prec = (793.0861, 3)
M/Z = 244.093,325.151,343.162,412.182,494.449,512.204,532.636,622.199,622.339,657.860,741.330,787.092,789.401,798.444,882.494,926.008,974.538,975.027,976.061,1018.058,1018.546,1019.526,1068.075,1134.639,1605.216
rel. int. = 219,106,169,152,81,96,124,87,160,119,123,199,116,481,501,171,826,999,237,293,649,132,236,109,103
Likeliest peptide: QDVSPSPAPALAPASTSVEQLRR (confidence 90%)
PTMs: none; Molecular formula: C101H169N31O35; Bonds covered: 8 of 22; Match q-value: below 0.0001
Labelled peaks: b(2) at 244.093, b(3)-H2O at 325.151, b(3) at 343.162, b(4)-H2O at 412.182, y(11)^2 at 622.339, y(12)^2 at 657.860, parent-H2O^3 at 787.092, y(15)^2 at 798.444, y(17)^2 at 882.494, y(18)^2 at 926.008, y(19)^2 at 974.538, y(20)^2 at 1018.058

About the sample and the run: The sample material stems from Mus musculus. Digestion was done with trypsin. Mass spectrometer: Orbitrap Exploris 480. Fragmentation method: HCD.